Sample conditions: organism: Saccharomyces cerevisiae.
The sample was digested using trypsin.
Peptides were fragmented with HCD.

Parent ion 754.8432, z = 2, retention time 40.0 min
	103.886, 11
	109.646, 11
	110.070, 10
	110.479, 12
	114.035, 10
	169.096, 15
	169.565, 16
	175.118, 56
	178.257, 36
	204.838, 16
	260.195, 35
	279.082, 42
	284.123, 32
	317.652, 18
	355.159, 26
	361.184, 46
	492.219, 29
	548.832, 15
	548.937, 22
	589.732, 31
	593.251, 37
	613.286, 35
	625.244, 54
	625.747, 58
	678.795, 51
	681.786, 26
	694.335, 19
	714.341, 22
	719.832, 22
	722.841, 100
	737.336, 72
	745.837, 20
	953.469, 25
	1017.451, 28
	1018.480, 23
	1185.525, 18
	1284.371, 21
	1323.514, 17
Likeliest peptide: APDAHADM[+15.9949]GTHEIK
Estimated probability: 90%
Mods: oxidation on M8; Precursor error: -0.5 ppm; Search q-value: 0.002; Neutral mass: 1507.672 Da; Stretches of unproven order: A1-P2, A6-E12
Assignments:
	103.886, 11 none
	109.646, 11 none
	110.070, 10 H immonium
	110.479, 12 none
	114.035, 10 none
	169.096, 15 b2
	169.565, 16 none
	175.118, 56 none
	178.257, 36 none
	204.838, 16 none
	260.195, 35 y2
	279.082, 42 none
	284.123, 32 b3
	317.652, 18 none
	355.159, 26 b4
	361.184, 46 none
	492.219, 29 b5
	548.832, 15 none
	548.937, 22 none
	589.732, 31 none
	593.251, 37 none
	613.286, 35 y11^2
	625.244, 54 b12^2
	625.747, 58 b12^2+i
	678.795, 51 none
	681.786, 26 b13^2
	694.335, 19 none
	714.341, 22 none
	719.832, 22 none
	722.841, 100 precursor-CH4SO^2
	737.336, 72 none
	745.837, 20 precursor-H2O^2
	953.469, 25 none
	1017.451, 28 y9
	1018.480, 23 none
	1185.525, 18 none
	1284.371, 21 none
	1323.514, 17 none